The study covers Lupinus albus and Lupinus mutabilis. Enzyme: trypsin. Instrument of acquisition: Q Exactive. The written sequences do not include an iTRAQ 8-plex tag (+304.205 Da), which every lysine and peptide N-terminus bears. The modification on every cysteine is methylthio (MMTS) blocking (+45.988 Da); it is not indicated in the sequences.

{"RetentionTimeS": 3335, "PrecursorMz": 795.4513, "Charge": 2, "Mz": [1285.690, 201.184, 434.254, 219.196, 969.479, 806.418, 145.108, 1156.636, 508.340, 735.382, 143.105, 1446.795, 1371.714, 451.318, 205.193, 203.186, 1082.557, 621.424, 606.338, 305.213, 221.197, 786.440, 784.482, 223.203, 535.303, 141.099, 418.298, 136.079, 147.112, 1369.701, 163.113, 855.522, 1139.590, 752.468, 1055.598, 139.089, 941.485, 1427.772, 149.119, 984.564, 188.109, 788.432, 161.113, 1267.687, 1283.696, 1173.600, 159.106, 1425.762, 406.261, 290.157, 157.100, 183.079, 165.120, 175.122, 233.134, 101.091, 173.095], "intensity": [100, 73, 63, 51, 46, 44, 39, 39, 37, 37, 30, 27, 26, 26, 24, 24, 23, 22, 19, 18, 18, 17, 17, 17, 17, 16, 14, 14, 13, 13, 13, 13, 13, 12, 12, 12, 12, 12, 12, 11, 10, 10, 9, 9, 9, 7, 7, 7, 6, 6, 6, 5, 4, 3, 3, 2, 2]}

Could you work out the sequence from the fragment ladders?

For precursor m/z 795.4513 and charge 2+: neutral mass 1588.888 Da.

Reading the y ions from the C-terminus, with water plus a proton (19.018) as the start:
y1 451.318: +432.300 = K(+304.21)
y2 508.340: +57.022 = G
y3 621.424: +113.084 = L/I
y4 784.482: +163.058 = Y
y5 855.522: +71.040 = A
y6 984.564: +129.042 = E
y7 1055.598: +71.034 = A
y8 1156.636: +101.038 = T
Mass difference, last y ion to MH+: 433.26 = E with the terminal +304.21

b ions, from the N-terminus, starting at a proton (1.007):
b1 434.254: +433.247 = E with the terminal +304.21
b2 535.303: +101.049 = T
b3 606.338: +71.035 = A
b4 735.382: +129.044 = E
b5 806.418: +71.036 = A
b6 969.479: +163.061 = Y
b7 1082.557: +113.078 = L/I
b8 1139.590: +57.033 = G
The gap from the last b ion to the whole peptide (MH+, less water) is 432.29, which corresponds to K(+304.21)

The match is ETAEAYLGK (calculated mass 1588.892 Da). The ladders do not distinguish L from I.

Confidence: secure
Labelled peaks:
y1 451.318
y2 508.340
y3 621.424
y4 784.482
y5 855.522
y6 984.564
y7 1055.598
y8 1156.636
b1 434.254
b2 535.303
b3 606.338
b4 735.382
b5 806.418
b6 969.479
b7 1082.557
b8 1139.590
a1 406.261
a6 941.485
precursor-H2O^2 786.440
whole tag 305.213